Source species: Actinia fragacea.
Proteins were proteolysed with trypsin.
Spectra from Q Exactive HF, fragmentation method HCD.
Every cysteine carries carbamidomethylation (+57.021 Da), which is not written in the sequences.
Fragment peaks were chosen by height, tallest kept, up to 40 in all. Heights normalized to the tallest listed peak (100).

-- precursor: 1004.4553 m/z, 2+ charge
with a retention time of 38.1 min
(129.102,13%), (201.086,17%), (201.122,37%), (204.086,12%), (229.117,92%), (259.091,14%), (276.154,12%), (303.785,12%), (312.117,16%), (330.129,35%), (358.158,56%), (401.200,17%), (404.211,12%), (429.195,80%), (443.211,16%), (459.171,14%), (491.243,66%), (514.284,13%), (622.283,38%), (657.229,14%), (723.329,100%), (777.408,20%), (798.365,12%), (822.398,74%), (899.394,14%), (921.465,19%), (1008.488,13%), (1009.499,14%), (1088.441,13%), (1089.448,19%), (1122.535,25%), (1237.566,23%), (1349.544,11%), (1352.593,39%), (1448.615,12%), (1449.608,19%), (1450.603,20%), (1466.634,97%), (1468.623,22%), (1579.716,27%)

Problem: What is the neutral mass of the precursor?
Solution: That works out to 2006.896 Da: (m/z − 1.00728) × 2.

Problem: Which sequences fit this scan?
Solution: VEEAINDDNSVVTMSQEK (prob. 0.99)

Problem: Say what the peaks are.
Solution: 129.102 y1-H2O+ | 201.086 int EA | 201.122 a2+ | 229.117 b2+ | 259.091 int EE | 276.154 y2+ | 312.117 int EEA-H2O | 330.129 int EEA | 358.158 b3+ | 401.200 a4+ | 404.211 y3+ | 429.195 b4+ | 443.211 int EEAI | 491.243 y4+ | 622.283 y5+ | 723.329 y6+ | 822.398 y7+ | 921.465 y8+ | 1008.488 y9+ | 1009.499 y9+ M+1 | 1122.535 y10+ | 1237.566 y11+ | 1352.593 y12+ | 1448.615 y13-H2O+ | 1449.608 y13-NH3+ | 1450.603 y13-NH3+ M+1 | 1466.634 y13+ | 1579.716 y14+

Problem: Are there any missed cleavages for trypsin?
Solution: Count: 0.